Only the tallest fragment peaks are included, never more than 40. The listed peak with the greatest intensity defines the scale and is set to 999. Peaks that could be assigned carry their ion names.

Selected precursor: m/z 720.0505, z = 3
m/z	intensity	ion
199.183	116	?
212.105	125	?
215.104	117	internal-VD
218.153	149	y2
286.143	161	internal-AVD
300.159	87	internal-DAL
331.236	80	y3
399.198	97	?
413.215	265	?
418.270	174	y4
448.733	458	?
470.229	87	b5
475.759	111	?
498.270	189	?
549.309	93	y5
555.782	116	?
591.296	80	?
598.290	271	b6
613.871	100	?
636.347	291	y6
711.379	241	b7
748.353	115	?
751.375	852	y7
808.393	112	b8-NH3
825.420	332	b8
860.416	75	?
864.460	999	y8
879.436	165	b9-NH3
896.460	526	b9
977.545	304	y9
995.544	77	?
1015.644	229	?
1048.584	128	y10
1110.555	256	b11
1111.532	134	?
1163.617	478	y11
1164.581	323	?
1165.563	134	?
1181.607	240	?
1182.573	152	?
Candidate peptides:
1. APTEAQLNAVDALIDSMSLAK, probability 98%
Mods: none | Elemental formula: C92H156N24O33S | Calculated monoisotopic mass: 2157.0987 Da | Explained intensity: 65% | Bond coverage: 15 of 20 | Organism: Homo sapiens | Termini: one end was not made by the enzyme | Order not shown by the fragments: A1-A5, A20-K21

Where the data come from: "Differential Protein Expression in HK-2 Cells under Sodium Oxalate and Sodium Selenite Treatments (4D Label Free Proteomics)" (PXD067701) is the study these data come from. Sample source (organism): Homo sapiens. The sample: strain: HK-2; material: cells; treatment: sodium oxalate. Enzymatic digestion was performed using trypsin. Fragmentation by HCD; spectra measured on Q Exactive.